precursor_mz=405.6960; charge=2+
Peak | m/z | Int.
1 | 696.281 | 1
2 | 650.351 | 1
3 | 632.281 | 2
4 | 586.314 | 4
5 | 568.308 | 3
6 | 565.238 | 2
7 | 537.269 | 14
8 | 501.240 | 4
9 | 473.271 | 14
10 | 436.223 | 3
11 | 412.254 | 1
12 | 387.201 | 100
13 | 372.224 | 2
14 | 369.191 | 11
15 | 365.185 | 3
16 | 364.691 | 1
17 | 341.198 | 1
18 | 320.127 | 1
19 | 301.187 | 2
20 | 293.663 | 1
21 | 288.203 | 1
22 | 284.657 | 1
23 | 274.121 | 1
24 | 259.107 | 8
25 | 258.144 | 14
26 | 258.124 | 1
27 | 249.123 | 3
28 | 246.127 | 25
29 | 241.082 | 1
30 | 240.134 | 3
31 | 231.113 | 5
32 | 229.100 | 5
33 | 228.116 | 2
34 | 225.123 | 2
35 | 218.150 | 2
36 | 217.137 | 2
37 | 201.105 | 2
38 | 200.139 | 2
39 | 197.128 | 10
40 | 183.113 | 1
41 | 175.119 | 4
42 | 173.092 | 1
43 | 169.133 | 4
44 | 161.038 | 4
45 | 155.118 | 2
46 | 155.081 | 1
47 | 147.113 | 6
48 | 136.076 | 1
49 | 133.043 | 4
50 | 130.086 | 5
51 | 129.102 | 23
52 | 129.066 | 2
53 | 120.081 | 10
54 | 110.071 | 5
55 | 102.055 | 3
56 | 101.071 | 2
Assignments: y1 +K = 147.113, y2 +A = 218.150, y3 +M[Oxidation] = 365.185, y4 +A = 436.223, y5 +T = 537.269, y6 +I = 650.351, b2 +C[Carbamidomethyl]I = 274.121, y1-18 = 129.102, y1-17 = 130.086, y2-18 = 200.139, y3-64 = 301.187, y4-64 = 372.224, y5-64 = 473.271, a1 = 133.043, a2 = 246.127
Candidates:
1) C[Carbamidomethyl]ITAM[Oxidation]AK (near certain, 99%)
Modifications: carbamidomethylation on C1 and oxidation on M5
Chemical formula: C32H59N9O11S2
Monoisotopic mass: 809.3775 Da
Cleavages seen: 6 of 6
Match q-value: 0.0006
Taxon: Homo sapiens
Observed mass: 809.377 Da

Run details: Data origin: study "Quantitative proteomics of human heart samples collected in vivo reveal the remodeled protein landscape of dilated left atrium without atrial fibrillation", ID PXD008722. Source species: Homo sapiens. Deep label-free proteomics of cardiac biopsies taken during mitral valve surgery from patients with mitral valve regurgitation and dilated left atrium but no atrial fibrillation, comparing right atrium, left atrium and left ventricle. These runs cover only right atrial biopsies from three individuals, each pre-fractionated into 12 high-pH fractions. Sample conditions: material: right atrium biopsy; clinical group: mitral valve regurgitation; fraction: 4. The peptides come from proteins digested with trypsin. Fragmentation: HCD; instrument: Q Exactive.